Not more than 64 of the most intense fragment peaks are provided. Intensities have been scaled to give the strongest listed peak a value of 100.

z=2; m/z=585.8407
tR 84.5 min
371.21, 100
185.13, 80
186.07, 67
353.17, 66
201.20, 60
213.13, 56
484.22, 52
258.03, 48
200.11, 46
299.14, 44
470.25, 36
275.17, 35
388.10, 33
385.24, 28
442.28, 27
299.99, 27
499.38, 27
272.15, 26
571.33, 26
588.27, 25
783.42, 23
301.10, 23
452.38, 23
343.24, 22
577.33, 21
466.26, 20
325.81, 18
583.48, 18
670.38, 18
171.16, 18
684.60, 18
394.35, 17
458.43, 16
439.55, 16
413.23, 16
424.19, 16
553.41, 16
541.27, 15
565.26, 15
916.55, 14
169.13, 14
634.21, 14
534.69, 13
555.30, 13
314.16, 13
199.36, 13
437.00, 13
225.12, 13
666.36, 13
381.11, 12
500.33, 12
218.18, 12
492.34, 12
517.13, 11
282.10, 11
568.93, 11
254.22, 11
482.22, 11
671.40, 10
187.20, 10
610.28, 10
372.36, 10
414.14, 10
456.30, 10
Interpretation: IVSAIVAELGQA
Match probability: 99%
Mods: none
Monoisotopic mass: 1169.6656 Da
Precursor mass error: +1.1 ppm
Neutral mass: 1169.667 Da
Order not fixed by the main ion series: I1-V2, S3-A4, Q11-A12
What each peak is: 218.18 y2; 275.17 y3; 388.10 y4; 517.13 y5; 588.27 y6; 213.13 b2; 371.21 b4; 484.22 b5; 583.48 b6; 783.42 b8; 200.11 y2-H2O; 258.03 y3-NH3; 282.10 b3-H2O; 353.17 b4-H2O; 466.26 b5-H2O; 565.26 b6-H2O; 185.13 a2; 272.15 a3; 343.24 a4; 456.30 a5; 372.36 b4 M+1

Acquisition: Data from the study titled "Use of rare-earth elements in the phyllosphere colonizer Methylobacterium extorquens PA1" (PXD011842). The sample was taken from Methylorubrum extorquens PA1. The sample: strain: PA1; material: bacterial cells; setting: in planta (Arabidopsis thaliana phyllosphere). The peptides result from digestion with trypsin. For these measurements the instrument was Orbitrap Fusion and fragmentation was done by HCD. The fragment scans are low resolution (about ±0.5 m/z).